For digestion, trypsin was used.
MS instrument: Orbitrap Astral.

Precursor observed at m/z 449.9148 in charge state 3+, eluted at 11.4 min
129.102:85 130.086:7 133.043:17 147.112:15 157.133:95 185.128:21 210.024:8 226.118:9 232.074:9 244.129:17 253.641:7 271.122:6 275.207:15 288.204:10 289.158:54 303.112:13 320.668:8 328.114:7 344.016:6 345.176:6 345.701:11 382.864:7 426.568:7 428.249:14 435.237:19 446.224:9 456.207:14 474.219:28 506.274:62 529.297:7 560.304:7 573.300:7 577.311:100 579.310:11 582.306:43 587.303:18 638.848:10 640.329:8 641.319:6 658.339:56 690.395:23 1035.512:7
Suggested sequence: AQLHAHIALAM[Oxidation]R
Probability correct: 0.60
Alternative assignments: ALQHAHIALAM[Oxidation]R - 0.15
These differ by one swap of neighbours.
Peak labels, taking the likeliest candidate:
int IA-CO	157.13
int IA	185.13
y4++	253.64
y5++	289.16
b6-H2O++	320.67
y6++	345.70
y4	506.27
y5	577.31
y11++	638.85
b6-H2O	640.33
b6-NH3	641.32
b6	658.34
y6	690.40